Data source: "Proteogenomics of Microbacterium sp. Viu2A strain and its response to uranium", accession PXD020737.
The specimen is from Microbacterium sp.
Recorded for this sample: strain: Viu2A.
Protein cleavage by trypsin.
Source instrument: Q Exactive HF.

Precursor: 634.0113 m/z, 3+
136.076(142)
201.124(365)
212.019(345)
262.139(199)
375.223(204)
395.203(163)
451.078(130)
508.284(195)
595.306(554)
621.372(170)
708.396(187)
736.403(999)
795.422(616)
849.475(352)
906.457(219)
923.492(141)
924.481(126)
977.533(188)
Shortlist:
1. SGIHIIDLQQSLGYIDK	almost certain, 99%
Modifications: none
Formula: C85H138N22O27
Monoisotopic mass: 1899.0102 Da
Backbone bonds with an ion: 11 of 16
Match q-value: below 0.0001
Precursor neutral mass: 1899.012 Da
Order not shown by the fragments: S1-H4, G13-Y14, D16-K17
Peak annotations: y2 at 262.139, y3 at 375.223, y5 at 595.306, y6 at 708.396, y7 at 795.422, y8 at 923.492, b4 at 395.203, b5 at 508.284, b6 at 621.372, b7 at 736.403, b8 at 849.475, b9 at 977.533, y8-NH3 at 906.457, int SL at 201.124, imm Y at 136.076